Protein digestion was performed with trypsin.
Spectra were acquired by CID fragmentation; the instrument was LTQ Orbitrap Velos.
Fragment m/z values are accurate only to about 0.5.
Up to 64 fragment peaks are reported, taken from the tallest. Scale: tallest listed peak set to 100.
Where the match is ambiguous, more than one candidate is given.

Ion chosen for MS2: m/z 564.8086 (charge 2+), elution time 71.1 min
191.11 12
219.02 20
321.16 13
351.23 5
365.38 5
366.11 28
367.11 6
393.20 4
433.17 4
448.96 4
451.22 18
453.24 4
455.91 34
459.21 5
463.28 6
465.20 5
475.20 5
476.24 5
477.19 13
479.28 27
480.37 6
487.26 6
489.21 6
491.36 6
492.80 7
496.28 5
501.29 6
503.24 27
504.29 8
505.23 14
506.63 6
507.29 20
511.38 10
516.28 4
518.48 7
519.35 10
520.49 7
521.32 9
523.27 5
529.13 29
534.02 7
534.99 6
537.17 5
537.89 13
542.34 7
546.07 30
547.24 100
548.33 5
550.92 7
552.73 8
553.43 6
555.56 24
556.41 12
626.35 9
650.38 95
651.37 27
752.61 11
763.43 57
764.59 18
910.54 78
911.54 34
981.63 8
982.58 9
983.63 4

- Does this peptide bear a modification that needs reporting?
  No, none to report.

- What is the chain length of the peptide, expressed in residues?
  It contains 9 residues.

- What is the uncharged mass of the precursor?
  It is 1127.603 Da, since (m/z − 1.00728) × 2 gives that value.

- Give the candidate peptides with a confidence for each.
  FAFLFDQLK [almost certain]

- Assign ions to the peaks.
  191.11 a2; 219.02 b2; 366.11 b3; 367.11 b3 M+1; 451.22 a4; 455.91 y7^2+; 479.28 b4; 480.37 b4 M+1; 491.36 y8^2+; 503.24 y4; 504.29 y4 M+1; 626.35 b5; 650.38 y5; 651.37 y5 M+1; 763.43 y6; 764.59 y6 M+1; 910.54 y7; 911.54 y7 M+1; 981.63 y8; 982.58 b8; 983.63 b8 M+1